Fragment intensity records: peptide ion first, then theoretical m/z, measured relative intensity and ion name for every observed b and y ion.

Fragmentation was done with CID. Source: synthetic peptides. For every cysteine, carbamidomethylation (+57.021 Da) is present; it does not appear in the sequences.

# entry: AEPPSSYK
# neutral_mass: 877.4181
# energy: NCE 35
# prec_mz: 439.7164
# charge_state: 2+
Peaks
732.32; 1 (b7)
678.35; 622 (y6)
581.29; 13 (y5)
569.26; 1 (b6)
484.24; 1 (y4)
482.22; 1 (b5)
404.20; 2 (y7++)
397.21; 1 (y3)
395.19; 1 (b4)
339.68; 1000 (y6++)
310.18; 1 (y2)
298.14; 3 (b3)
291.15; 1 (y5++)
201.09; 239 (b2)
147.11; 1 (y1)

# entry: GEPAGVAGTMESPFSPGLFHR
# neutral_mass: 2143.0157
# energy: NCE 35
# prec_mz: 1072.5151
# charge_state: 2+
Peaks
1969.91; 64 (b20)
1957.96; 1 (y19)
1860.91; 13 (y18)
1832.85; 29 (b19)
1789.87; 30 (y17)
1732.85; 18 (y16)
1685.78; 29 (b18)
1633.78; 283 (y15)
1572.70; 12 (b17)
1562.74; 272 (y14)
1515.68; 9 (b16)
1505.72; 87 (y13)
1418.63; 128 (b15)
1404.67; 189 (y12)
1331.59; 58 (b14)
1273.63; 254 (y11)
1184.53; 8 (b13)
1144.59; 410 (y10)
1087.47; 57 (b12)
1057.56; 444 (y9)
1044.00; 91 (y20++)
1000.44; 122 (b11)
985.46; 34 (b20++)
979.48; 1000 (y19++)
960.51; 30 (y8)
930.96; 31 (y18++)
895.44; 103 (y17++)
871.40; 49 (b10)
866.93; 54 (y16++)
817.39; 86 (y15++)
813.44; 169 (y7)
781.87; 25 (y14++)
753.36; 10 (y13++)
740.36; 58 (b9)
726.40; 399 (y6)
639.31; 30 (b8)
637.32; 9 (y11++)
629.35; 40 (y5)
582.29; 54 (b7)
572.33; 28 (y4)
511.25; 42 (b6)
459.25; 50 (y3)
412.18; 12 (b5)
355.16; 10 (b4)
312.18; 15 (y2)

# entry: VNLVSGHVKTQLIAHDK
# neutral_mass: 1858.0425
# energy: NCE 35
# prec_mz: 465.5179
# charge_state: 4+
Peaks
1035.59; 1 (b10)
934.55; 1 (b9)
925.51; 1 (y8)
880.49; 1 (y16++)
824.46; 7 (y7)
823.47; 1 (y15++)
806.45; 2 (b8)
799.46; 1 (b15++)
766.93; 35 (y14++)
730.93; 1 (b14++)
717.40; 47 (y13++)
707.38; 2 (b7)
696.40; 6 (y6)
673.88; 5 (y12++)
645.37; 8 (y11++)
638.87; 7 (b12++)
583.32; 18 (y5)
582.33; 58 (b11++)
576.84; 21 (y10++)
571.65; 17 (b16+++)
570.32; 7 (b6)
549.32; 1000 (y15+++)
527.31; 12 (y9++)
518.30; 8 (b10++)
513.30; 8 (b5)
511.62; 132 (y14+++)
478.60; 470 (y13+++)
470.24; 12 (y4)
463.95; 1 (b13+++)
449.59; 34 (y12+++)
430.58; 13 (y11+++)
426.27; 22 (b4)
426.25; 22 (b12+++)
412.73; 64 (y7++)
403.73; 5 (b8++)
399.20; 14 (y3)
388.56; 3 (b11+++)
354.20; 4 (b7++)
351.87; 2 (y9+++)
327.20; 42 (b3)
312.19; 2 (b9+++)
309.17; 3 (y8+++)
292.16; 4 (y5++)
275.49; 1 (y7+++)
262.14; 5 (y2)
214.12; 104 (b2)
200.10; 7 (y3++)
195.11; 1 (y5+++)
157.42; 8 (y4+++)
147.11; 4 (y1)

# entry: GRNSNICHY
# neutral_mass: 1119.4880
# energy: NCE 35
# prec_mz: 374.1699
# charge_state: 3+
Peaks
802.36; 1 (b7)
706.30; 7 (y5)
642.33; 14 (b6)
592.25; 263 (y4)
532.24; 2 (y8++)
529.25; 159 (b5)
479.17; 1000 (y3)
470.21; 44 (b8++)
454.19; 7 (y7++)
415.20; 47 (b4)
401.68; 15 (b7++)
397.17; 31 (y6++)
328.17; 84 (b3)
321.67; 379 (b6++)
319.14; 76 (y2)
296.63; 230 (y4++)
265.13; 152 (b5++)
240.09; 50 (y3++)
214.13; 7 (b2)
208.11; 30 (b4++)
182.08; 27 (y1)
160.07; 1 (y2++)

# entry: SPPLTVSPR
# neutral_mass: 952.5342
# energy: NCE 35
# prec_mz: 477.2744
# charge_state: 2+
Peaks
866.51; 1 (y8)
779.43; 1 (b8)
769.46; 1000 (y7)
682.38; 48 (b7)
672.40; 94 (y6)
595.34; 76 (b6)
559.32; 266 (y5)
496.28; 59 (b5)
458.27; 122 (y4)
433.76; 272 (y8++)
395.23; 101 (b4)
385.23; 551 (y7++)
359.20; 162 (y3)
336.71; 2 (y6++)
282.14; 41 (b3)
280.16; 2 (y5++)
272.17; 70 (y2)
185.09; 160 (b2)
175.12; 8 (y1)

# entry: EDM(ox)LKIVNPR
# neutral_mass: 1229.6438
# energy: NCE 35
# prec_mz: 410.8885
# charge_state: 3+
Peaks
986.58; 1 (y8)
845.44; 4 (b7)
746.38; 4 (b6)
726.46; 2 (y6)
633.29; 5 (b5)
598.37; 61 (y5)
551.31; 40 (y9++)
528.77; 11 (b9++)
505.20; 4 (b4)
493.79; 62 (y8++)
485.28; 518 (y4)
480.25; 6 (b8++)
420.28; 191 (y7++)
392.11; 95 (b3)
386.21; 1000 (y3)
363.73; 563 (y6++)
317.15; 8 (b5++)
299.69; 116 (y5++)
272.17; 202 (y2)
245.08; 11 (b2)
243.15; 121 (y4++)
193.61; 33 (y3++)
175.12; 23 (y1)
136.59; 12 (y2++)

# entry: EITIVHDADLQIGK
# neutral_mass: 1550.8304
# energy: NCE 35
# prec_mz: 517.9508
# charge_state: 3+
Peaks
1235.63; 1 (b11)
1107.57; 1 (b10)
1095.58; 1 (y10)
996.51; 1 (y9)
994.48; 3 (b9)
879.46; 1 (b8)
859.45; 42 (y8)
808.42; 1 (b7)
744.43; 17 (y7)
711.90; 3 (y13++)
693.39; 10 (b6)
674.86; 89 (b12++)
673.39; 317 (y6)
655.36; 849 (y12++)
618.32; 8 (b11++)
604.84; 1000 (y11++)
558.36; 170 (y5)
556.33; 3 (b5)
554.29; 10 (b10++)
498.76; 903 (y9++)
497.75; 25 (b9++)
457.27; 211 (b4)
445.28; 218 (y4)
440.23; 182 (b8++)
430.23; 10 (y8++)
404.71; 8 (b7++)
372.72; 14 (y7++)
347.20; 4 (b6++)
344.18; 11 (b3)
337.20; 41 (y6++)
317.22; 118 (y3)
279.68; 66 (y5++)
243.13; 129 (b2)
223.14; 7 (y4++)
204.13; 61 (y2)
159.11; 2 (y3++)
147.11; 2 (y1)